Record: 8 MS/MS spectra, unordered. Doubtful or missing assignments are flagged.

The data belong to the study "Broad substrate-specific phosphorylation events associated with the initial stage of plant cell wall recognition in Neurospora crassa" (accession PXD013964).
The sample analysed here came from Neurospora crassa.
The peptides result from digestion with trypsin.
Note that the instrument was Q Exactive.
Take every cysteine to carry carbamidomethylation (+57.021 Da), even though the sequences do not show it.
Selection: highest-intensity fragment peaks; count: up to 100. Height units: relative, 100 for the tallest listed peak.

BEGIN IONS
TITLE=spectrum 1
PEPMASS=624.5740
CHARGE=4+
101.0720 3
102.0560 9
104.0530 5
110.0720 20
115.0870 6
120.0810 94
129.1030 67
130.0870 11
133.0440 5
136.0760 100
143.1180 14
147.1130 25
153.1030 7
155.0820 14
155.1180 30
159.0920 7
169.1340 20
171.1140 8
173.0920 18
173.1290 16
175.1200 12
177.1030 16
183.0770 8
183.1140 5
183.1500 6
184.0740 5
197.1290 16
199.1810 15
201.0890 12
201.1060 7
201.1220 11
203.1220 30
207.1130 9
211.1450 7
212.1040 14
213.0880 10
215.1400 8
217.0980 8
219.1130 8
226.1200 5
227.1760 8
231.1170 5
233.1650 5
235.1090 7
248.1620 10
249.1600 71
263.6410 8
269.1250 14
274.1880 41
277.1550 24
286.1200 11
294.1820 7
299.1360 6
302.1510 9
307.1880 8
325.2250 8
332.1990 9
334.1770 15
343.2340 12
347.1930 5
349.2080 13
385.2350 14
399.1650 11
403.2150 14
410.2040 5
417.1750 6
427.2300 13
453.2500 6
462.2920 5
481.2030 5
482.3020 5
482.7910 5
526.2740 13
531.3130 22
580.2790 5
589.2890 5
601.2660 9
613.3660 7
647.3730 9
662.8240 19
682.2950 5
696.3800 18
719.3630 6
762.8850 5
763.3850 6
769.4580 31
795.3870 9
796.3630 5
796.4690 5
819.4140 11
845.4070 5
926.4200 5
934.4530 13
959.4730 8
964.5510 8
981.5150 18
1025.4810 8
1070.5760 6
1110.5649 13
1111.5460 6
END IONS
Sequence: YLGFPVKPGNPDVEGEVAVHDVR at M+1
Est. probability: 85%
Alternatives: -
Elemental formula: C113H172N30O34
Backbone bonds with an ion: 10 of 22
Order not shown by the fragments: Y1-L2, F4-K7, P8-P11, D12-V13, G15-V17, A18-V19, H20-D21
Ions assigned: immonium Y (136.0760) | immonium F (120.0810) | a2 (249.1600) | y2 (274.1880) | b2 (277.1550) | immonium H (110.0720) | y12 2+ (662.8240) | y6 (696.3800) | y9 (981.5150) | b3 (334.1770) | internal PGN (269.1250) | y10 (1110.5649) | y4 (526.2740) | y1 (175.1200) | immonium E (102.0560) | internal GFP (302.1510) | internal PVK (325.2250) | y4 2+ (263.6410) | internal PGNPD (481.2030) | y16 2+ (845.4070)

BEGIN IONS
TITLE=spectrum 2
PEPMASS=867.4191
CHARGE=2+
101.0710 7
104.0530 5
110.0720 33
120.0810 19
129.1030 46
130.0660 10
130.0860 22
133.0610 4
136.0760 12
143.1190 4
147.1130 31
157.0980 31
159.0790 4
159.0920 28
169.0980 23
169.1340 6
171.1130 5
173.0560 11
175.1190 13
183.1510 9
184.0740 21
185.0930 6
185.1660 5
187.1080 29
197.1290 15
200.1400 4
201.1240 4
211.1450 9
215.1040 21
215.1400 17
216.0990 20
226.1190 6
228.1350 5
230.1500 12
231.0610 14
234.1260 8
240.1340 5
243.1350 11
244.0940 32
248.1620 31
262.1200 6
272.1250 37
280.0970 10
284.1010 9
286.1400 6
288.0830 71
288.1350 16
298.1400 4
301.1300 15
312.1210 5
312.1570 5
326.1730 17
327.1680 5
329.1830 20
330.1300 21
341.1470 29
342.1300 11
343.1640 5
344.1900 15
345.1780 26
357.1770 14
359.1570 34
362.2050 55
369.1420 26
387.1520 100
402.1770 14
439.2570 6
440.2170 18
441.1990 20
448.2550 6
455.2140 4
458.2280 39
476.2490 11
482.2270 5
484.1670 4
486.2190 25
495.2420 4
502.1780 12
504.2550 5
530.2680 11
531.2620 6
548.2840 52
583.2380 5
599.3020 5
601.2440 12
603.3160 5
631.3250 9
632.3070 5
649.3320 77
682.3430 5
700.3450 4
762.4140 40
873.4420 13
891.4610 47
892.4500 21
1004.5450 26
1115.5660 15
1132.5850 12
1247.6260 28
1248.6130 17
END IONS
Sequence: VGDDVDQLELTWNTK at M+1
Est. probability: 98%
Alternatives: -
Elemental formula: C75H117N19O28
Backbone bonds with an ion: 13 of 14
Order not shown by the fragments: V1-G2
Ions assigned: b4 (387.1520) | y5 (649.3320) | internal GDD (288.0830) | y3 (362.2050) | y4 (548.2840) | y7 (891.4610) | a2 (129.1030) | y6 (762.4140) | a5 (458.2280) | b3 (272.1250) | a4 (359.1570) | internal DQ (244.0940) | y2 (248.1620) | b2 (157.0980) | y1 (147.1130) | internal DV-CO (187.1080) | immonium W (159.0920) | y10 (1247.6260) | y8 (1004.5450) | y3-NH3 (345.1780) | b4-H2O (369.1420) | b5 (486.2190) | y1-NH3 (130.0860) | internal DV (215.1040) | internal DDV (330.1300) | internal NT (216.0990) | internal LT (215.1400) | internal TW (288.1350) | y9-NH3 (1115.5660) | y3-H2O (344.1900) | internal WN (301.1300) | internal LT-H2O (197.1290) | internal DQL (357.1770) | internal DD (231.0610) | internal TWN (402.1770) | y7-H2O (873.4420) | y2-H2O (230.1500) | b6 (601.2440) | internal LE (243.1350) | internal GD (173.0560) | y4-H2O (530.2680) | y5-H2O (631.3250) | immonium Q (101.0710) | y4-NH3 (531.2620) | b6-H2O (583.2380) | internal VDQ (343.1640) | y5-NH3 (632.3070)

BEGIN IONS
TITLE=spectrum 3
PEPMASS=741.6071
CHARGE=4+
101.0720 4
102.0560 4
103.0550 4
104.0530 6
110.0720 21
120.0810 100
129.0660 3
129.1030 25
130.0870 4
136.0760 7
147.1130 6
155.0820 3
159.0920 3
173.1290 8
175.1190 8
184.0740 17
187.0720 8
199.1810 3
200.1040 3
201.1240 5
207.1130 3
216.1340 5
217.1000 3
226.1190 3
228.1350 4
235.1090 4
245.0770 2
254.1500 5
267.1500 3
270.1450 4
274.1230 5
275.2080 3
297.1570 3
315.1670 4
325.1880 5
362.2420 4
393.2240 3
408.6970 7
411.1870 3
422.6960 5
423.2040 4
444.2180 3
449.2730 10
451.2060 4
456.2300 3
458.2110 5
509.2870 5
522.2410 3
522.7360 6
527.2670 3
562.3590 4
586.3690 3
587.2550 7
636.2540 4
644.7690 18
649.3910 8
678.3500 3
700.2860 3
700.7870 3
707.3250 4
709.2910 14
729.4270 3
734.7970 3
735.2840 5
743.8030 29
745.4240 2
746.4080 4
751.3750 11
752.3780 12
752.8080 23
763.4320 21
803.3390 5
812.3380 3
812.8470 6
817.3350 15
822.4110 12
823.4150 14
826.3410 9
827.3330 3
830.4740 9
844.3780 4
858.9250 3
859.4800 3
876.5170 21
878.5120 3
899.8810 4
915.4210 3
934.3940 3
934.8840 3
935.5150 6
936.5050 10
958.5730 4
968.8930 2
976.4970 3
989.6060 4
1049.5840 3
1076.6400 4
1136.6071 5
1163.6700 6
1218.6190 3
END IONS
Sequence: GAANHAANHAEEDESFFSSILNSLSSKK at M+2
Est. probability: 99%
Alternatives: -
Elemental formula: C126H193N37O46
Backbone bonds with an ion: 24 of 27
Order not shown by the fragments: G1-A2, N4-H5, A7-N8
Ions assigned: immonium F (120.0810) | b15-H2O 2+ (743.8030) | y1-H2O (129.1030) | b15 2+ (752.8080) | y7 (763.4320) | y8 (876.5170) | immonium H (110.0720) | b13 2+ (644.7690) | b16-H2O 2+ (817.3350) | b14 2+ (709.2910) | y20 3+ (752.3780) | y4 (449.2730) | b16 2+ (826.3410) | y6 (649.3910) | internal SI-CO (173.1290) | b12 2+ (587.2550) | y11 (1163.6700) | y1 (147.1130) | b11 2+ (522.7360) | b9 2+ (422.6960) | y4-H2O 2+ (216.1340) | internal SI (201.1240) | b10 2+ (458.2110) | b17 2+ (899.8810) | y10 (1076.6400) | y3 (362.2420) | y9 (989.6060) | y7-NH3 (746.4080) | b8 (707.3250) | y5 (562.3590) | a2 (101.0720) | internal SF (235.1090) | immonium E (102.0560) | y1-NH3 (130.0870) | internal LN (228.1350) | b5 (451.2060) | b13-NH3 2+ (636.2540) | internal LNS (315.1670) | b9 (844.3780) | b14-NH3 2+ (700.7870) | b6 (522.2410) | b2 (129.0660) | y2 (275.2080) | y8-NH3 (859.4800) | internal SF-CO (207.1130) | b5-H2O 2+ (217.1000) | b3 (200.1040) | b18-H2O 2+ (934.3940) | b18-NH3 2+ (934.8840) | internal LNS-H2O (297.1570) | b10 (915.4210) | b14-H2O 2+ (700.2860) | y7-H2O (745.4240) | internal ED (245.0770)

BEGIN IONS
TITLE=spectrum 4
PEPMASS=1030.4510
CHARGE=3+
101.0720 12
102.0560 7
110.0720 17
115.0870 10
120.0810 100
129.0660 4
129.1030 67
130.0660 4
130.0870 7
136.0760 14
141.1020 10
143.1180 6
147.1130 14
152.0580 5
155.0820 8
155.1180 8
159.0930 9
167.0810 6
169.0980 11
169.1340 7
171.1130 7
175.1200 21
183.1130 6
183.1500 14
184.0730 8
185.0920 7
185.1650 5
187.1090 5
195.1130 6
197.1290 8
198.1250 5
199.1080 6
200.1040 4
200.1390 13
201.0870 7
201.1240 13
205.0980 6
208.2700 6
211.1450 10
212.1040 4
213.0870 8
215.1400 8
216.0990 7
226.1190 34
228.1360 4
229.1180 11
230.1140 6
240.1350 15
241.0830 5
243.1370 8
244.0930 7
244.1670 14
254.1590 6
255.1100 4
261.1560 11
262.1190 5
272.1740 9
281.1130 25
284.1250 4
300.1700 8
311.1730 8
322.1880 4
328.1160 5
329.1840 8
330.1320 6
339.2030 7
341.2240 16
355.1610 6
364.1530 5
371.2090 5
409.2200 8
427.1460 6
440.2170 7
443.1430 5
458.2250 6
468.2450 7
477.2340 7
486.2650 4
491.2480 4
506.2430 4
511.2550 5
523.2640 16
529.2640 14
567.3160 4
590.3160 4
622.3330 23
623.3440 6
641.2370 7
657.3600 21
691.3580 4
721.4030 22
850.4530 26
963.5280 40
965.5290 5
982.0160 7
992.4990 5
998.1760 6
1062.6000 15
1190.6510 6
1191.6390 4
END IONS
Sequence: KAEEAKPDDDS[Phospho]GQDDDTQVLEVVNSFR at M+2
Est. probability: 50%
Alternatives: KAEEAKPDDDSGQDDDT[Phospho]QVLEVVNSFR at M+2, 40%; KAEEAKPDDDS[Phospho]GQDDDTQ[Deamidated]VLEVVNSFR at M+1, 5%
Ions assigned (best match): immonium F (120.0810) | y8 (963.5280) | y7 (850.4530) | y5 (622.3330) | y6 (721.4030) | b6 (657.3600) | y1 (175.1200) | y4 (523.2640) | y9 (1062.6000) | b5 (529.2640) | b2 (200.1390) | immonium Q (101.0720) | b3 (329.1840) | y3 (409.2200) | b3-H2O (311.1730) | immonium E (102.0560) | b4-H2O (440.2170) | internal AEE (330.1320) | b4 (458.2250) | b2-NH3 (183.1130) | y10 (1190.6510) | internal PDD (328.1160) | internal PDDD (443.1430) | b5-H2O (511.2550) | y4-NH3 (506.2430) | y2 (322.1880)

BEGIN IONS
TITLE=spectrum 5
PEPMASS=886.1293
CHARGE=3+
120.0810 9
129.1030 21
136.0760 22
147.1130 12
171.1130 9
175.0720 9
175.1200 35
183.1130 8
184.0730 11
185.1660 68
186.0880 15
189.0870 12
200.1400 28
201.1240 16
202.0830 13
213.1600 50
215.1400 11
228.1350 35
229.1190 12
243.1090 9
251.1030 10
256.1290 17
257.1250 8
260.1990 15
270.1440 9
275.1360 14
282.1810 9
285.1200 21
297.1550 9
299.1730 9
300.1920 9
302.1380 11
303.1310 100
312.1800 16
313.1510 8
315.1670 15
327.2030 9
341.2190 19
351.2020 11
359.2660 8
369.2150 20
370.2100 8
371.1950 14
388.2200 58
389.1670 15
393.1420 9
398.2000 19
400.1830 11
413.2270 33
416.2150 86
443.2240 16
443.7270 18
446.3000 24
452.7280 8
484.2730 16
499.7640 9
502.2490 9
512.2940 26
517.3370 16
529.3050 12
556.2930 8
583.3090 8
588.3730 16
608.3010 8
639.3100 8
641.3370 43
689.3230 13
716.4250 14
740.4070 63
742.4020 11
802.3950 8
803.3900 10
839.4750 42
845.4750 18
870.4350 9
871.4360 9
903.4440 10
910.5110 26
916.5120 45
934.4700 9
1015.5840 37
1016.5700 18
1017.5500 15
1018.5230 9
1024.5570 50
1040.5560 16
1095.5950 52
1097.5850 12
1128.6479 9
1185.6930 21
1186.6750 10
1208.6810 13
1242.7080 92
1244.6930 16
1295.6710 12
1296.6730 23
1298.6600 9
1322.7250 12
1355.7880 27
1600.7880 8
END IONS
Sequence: VLSSVDLGQGVDYNLANAVVEVTHR at M+1
Est. probability: 95%
Alternatives: -
Elemental formula: C115H187N33O39
Backbone bonds with an ion: 14 of 24
Order not shown by the fragments: V1-L2, S4-Y13
Ions assigned: a2 (185.1660) | y6 (740.4070) | y10 (1095.5950) | y9 (1024.5570) | b2 (213.1600) | y5 (641.3370) | y7 (839.4750) | y1 (175.1200) | y3 (413.2270) | y8 (910.5110) | y4 (512.2940) | immonium Y (136.0760) | b4-H2O (369.2150) | y2 (312.1800) | internal SSVD (389.1670) | y11 (1208.6810) | y12 (1322.7250) | internal QGVD (400.1830) | internal SVD (302.1380) | internal LGQ (299.1730) | internal GQG (243.1090) | b3 (300.1920) | b3-H2O (282.1810) | y16-NH3 2+ (870.4350) | y17-NH3 2+ (934.4700) | internal DYN (393.1420) | internal ANA (257.1250) | internal LANA (370.2100) | b6-H2O (583.3090)

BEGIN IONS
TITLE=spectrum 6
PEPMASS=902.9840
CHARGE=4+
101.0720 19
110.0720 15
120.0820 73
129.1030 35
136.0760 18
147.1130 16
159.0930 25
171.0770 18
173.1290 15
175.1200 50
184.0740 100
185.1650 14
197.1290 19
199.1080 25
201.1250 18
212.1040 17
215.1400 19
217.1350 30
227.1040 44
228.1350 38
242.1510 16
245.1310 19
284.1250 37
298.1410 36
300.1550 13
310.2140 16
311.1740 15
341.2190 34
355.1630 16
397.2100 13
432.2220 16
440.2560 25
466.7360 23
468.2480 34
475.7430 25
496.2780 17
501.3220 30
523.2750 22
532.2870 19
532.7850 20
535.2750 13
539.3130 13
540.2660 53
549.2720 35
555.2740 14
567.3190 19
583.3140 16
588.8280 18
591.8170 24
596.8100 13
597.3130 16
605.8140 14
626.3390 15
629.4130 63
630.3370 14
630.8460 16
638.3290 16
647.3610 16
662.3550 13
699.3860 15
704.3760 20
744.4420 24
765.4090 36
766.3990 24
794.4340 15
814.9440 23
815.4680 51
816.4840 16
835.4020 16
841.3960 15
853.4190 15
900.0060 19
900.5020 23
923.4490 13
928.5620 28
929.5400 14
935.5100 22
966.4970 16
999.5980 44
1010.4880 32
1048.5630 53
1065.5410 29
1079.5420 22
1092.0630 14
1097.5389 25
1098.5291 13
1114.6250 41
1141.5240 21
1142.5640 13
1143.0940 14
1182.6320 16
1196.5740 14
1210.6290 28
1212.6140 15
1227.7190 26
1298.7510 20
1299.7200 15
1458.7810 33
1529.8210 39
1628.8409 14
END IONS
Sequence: FPPRQPASESLLTSPEAGLVACALDALADKGAVVR at M+2
Est. probability: 99%
Alternatives: -
Elemental formula: C158H260N44O50S
Backbone bonds with an ion: 24 of 34
Order not shown by the fragments: F1-P2, P3-Q5, P6-A7, S8-E9, P15-E16, G18-L19, G31-V34
Ions assigned: immonium F (120.0820) | y6 (629.4130) | y21 2+ (1048.5630) | b10-H2O 2+ (540.2660) | y8 (815.4680) | y1 (175.1200) | internal PE (227.1040) | y10 (999.5980) | y11 (1114.6250) | y15 (1529.8210) | internal GAV (228.1350) | internal PEA (298.1410) | y15 2+ (765.4090) | b10 2+ (549.2720) | internal AGLV (341.2190) | internal PEAGL (468.2480) | y14 (1458.7810) | b9 (1010.4880) | y5 (501.3220) | a2 (217.1350) | b11 (1210.6290) | y9 (928.5620) | y12 (1227.7190) | internal PE-CO (199.1080) | b10 (1097.5389) | y7 (744.4420) | y18 2+ isotope (900.5020) | y16 2+ (814.9440) | b10-H2O (1079.5420) | y19 2+ (935.5100) | y13 (1298.7510) | b13-NH3 2+ (704.3760) | immonium Q (101.0720) | b2 (245.1310) | internal PEAGLV (567.3190) | internal LT-H2O (197.1290) | y18 2+ (900.0060) | internal LT (215.1400) | internal SL (201.1250) | internal AGL (242.1510) | a11 (1182.6320) | b11-NH3 2+ (597.3130) | internal PEAG (355.1630) | internal PPRQPA (647.3610) | b8-H2O 2+ (432.2220) | internal SL-CO (173.1290) | b7 (794.4340) | y21 3+ (699.3860) | b5 (626.3390) | b11 2+ (605.8140) | y22 2+ (1092.0630) | internal ALD (300.1550) | b11-H2O 2+ (596.8100) | b12 2+ (662.3550)

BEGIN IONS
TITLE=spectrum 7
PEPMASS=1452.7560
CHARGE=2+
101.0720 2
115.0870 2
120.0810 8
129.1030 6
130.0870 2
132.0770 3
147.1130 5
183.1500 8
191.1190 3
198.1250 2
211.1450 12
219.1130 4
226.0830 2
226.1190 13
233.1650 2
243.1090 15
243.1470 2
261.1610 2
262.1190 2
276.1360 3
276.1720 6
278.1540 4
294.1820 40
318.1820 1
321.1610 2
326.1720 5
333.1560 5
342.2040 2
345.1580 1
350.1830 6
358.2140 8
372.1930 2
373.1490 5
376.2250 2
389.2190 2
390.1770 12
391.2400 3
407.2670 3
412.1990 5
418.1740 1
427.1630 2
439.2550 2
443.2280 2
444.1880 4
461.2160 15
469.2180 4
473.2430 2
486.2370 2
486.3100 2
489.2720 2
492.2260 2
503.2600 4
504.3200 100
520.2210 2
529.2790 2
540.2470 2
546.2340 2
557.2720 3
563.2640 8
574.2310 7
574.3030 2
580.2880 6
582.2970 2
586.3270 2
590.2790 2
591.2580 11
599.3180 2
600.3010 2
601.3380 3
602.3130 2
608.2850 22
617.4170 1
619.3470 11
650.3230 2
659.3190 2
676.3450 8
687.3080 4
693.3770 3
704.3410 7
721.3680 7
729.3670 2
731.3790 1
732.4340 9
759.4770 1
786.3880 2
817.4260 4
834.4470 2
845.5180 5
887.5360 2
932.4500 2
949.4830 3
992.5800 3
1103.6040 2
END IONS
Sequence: VAFPQWGPTTTGGNASQVTDGAAAILLMK at M+2
Est. probability: 80%
Alternatives: VAFPQWGPTTTGGN[Deamidated]ASQVTDGAAAILLMK at M+1, 5%
Deamidation and a 13C precursor both add about 1 Da.
Ions assigned (best match): y4 (504.3200) | internal GNA (243.1090) | immonium F (120.0810) | internal LLM (358.2140) | y1-H2O (129.1030) | y1 (147.1130) | internal PQW (412.1990) | internal PQWG (469.2180) | y2 (278.1540) | y3 (391.2400) | y11 (1103.6040) | y4-H2O (486.3100) | y9 (887.5360) | b7 (786.3880) | immonium Q (101.0720) | b6 (729.3670) | y1-NH3 (130.0870) | b3 (318.1820) | y7 (759.4770) | y5 (617.4170)

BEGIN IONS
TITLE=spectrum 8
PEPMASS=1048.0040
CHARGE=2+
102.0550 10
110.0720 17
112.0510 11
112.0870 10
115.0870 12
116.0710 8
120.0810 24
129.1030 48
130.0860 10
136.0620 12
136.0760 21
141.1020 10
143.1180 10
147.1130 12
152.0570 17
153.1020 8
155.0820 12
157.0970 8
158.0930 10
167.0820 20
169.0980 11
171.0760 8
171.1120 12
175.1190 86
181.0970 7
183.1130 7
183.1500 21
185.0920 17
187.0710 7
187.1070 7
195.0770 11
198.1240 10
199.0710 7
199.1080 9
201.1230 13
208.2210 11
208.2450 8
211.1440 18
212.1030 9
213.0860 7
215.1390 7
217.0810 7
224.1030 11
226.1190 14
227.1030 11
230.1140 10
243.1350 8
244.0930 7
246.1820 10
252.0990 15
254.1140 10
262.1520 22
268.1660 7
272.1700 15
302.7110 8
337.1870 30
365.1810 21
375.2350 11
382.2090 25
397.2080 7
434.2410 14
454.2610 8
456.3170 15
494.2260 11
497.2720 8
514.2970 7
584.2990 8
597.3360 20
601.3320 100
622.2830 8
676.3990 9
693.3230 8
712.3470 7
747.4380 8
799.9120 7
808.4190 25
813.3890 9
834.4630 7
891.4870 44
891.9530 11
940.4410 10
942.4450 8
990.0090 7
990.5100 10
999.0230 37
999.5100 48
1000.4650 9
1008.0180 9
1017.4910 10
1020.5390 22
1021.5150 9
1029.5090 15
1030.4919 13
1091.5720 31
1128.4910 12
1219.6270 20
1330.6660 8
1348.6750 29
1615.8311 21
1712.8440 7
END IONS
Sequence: KSPS[Phospho]PGIEQAEGSASTLLSR
Est. probability: 90%
Alternatives: KS[Phospho]PSPGIEQAEGSASTLLSR, 10%
Localization is not certain.
Elemental formula: C84H144N25O35P
Precursor mass error: -2.9 ppm
Backbone bonds with an ion: 13 of 19
Peptide ends: one end was not made by the enzyme
Order not shown by the fragments: K1-S2, P3-S4, P5-I7, S15-L17
Ions assigned (best match): y1 (175.1190) | y9 (891.4870) | prec-H3PO4 2+ (999.0230) | y11 (1091.5720) | y13 (1348.6750) | b4-H3PO4 (382.2090) | y16 2+ (808.4190) | y10 (1020.5390) | y2 (262.1520) | y16 (1615.8311) | y12 (1219.6270) | y3 (375.2350) | b2-H2O (198.1240) | immonium R-NH3 (112.0870) | y1-NH3 (158.0930) | y18 2+ (940.4410) | immonium E (102.0550) | y6 (676.3990) | b2-NH3 (199.1080) | y7 (747.4380) | y13-H2O (1330.6660) | internal PGI (268.1660) | internal PGIE (397.2080) | y8 (834.4630) | y16-NH3 2+ (799.9120)